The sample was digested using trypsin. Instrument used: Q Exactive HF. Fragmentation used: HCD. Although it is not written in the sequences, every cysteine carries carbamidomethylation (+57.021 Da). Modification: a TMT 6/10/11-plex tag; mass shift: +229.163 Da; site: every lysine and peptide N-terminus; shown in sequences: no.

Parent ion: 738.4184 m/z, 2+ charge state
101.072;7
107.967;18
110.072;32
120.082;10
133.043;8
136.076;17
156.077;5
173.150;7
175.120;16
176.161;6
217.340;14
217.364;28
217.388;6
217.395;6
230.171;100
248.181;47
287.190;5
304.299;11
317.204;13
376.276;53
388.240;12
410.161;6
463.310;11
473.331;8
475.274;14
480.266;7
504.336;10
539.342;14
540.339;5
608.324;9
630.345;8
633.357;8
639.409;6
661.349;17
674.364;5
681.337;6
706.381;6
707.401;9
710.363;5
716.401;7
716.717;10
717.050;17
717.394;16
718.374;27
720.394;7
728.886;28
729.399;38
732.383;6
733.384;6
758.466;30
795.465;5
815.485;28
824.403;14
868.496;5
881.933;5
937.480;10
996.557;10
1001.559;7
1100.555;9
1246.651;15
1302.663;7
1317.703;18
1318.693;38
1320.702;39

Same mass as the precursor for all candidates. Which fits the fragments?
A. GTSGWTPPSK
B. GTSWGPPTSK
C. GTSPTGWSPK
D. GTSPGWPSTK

It's B: GTSWGPPTSK.

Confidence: near certain
Fragment annotation: 230.171 = tag ion, 376.276 = y1, 729.399 = precursor-H2O 2+, 758.466 = y5, 815.485 = y6, 718.374 = b5, 661.349 = b4, 475.274 = b3, 388.240 = b2, 463.310 = y2, 1100.555 = b9, 633.357 = a4, 1001.559 = y7, 287.190 = b1